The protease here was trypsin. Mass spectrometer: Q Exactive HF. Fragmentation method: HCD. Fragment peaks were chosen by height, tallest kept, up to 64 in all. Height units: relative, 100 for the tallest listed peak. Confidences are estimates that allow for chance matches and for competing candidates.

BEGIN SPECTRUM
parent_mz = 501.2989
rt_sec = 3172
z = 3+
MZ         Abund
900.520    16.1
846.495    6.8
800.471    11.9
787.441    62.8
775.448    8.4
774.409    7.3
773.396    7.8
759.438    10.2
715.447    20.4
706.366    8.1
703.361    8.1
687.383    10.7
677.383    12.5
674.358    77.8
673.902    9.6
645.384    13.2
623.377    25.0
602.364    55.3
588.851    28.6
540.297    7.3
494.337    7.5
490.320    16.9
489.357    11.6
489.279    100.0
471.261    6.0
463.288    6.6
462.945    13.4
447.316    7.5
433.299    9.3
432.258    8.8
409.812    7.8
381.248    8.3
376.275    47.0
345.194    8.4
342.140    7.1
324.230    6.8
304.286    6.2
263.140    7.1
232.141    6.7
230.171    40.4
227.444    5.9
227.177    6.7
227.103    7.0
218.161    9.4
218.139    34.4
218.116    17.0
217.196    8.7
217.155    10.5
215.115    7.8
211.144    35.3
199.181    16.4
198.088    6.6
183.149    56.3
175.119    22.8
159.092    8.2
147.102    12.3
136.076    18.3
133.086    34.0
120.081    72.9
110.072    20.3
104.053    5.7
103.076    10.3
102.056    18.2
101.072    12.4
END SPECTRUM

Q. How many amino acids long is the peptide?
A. It has 12 residues.

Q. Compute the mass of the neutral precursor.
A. 1500.875 Da, the result of (m/z minus 1.00728) times 3.

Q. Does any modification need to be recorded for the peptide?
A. Yep: a TMT 6/10/11-plex tag on the N-terminus and deamidation on N1.

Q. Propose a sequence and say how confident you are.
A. [TMT6plex]-N[Deamidated]SLEILLGSIGR (firm)

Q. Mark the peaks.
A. y_1 = 175.119, y_2 = 232.141, y_4 = 432.258, y_5 = 489.279, y_6 = 602.364, y_7 = 715.447, b_1 = 345.194, b_4 = 674.358, b_5 = 787.441, b_6 = 900.520, y_2-NH3 = 215.115, immonium E = 102.056, cleaved tag = 230.171

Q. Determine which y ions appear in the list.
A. y1, y2, y4, y5, y6 and y7.

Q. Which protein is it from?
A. COMM domain-containing protein 3 (Commd3, Q6P9U3), residues 109 to 120.

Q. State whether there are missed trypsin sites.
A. Missed cleavages: none.